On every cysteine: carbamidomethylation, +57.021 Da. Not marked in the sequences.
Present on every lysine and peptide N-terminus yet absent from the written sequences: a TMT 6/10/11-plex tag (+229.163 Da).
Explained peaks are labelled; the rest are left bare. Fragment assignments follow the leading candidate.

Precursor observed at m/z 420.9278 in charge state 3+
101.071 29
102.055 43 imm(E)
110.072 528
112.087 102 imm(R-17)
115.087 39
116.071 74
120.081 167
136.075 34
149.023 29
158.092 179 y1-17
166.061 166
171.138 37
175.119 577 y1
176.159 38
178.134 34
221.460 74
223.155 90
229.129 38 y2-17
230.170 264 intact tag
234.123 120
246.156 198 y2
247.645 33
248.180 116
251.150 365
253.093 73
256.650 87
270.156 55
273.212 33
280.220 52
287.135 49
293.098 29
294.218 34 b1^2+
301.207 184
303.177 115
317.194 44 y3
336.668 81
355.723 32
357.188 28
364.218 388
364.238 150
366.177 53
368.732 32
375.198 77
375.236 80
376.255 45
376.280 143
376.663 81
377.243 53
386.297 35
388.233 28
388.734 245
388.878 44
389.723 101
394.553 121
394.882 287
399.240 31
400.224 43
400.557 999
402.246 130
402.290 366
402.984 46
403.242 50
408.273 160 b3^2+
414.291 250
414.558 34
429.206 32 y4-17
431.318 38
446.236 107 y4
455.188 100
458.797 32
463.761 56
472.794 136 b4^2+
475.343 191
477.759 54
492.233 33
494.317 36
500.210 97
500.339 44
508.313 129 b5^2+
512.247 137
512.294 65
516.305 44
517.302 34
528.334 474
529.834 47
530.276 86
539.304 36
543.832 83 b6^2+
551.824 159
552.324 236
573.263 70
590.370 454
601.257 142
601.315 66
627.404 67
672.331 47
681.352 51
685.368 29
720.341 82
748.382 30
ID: KIDEAAR
Confidence in the match: 90%
PTMs: only the fixed ones; Precursor mass error: +1.0 ppm; Matched intensity: 18%; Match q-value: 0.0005; Protein match: Ribbon-helix-helix protein, CopG family (E8L03_20700, A0ABX6NKP5); Protein's organism: Oceanidesulfovibrio marinus

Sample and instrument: Taxon: Oceanidesulfovibrio marinus. Sample details: run type: fraction series; strain: CS1; material: cells. Enzyme: trypsin. Fragment spectra were generated by HCD and measured on Q Exactive Plus.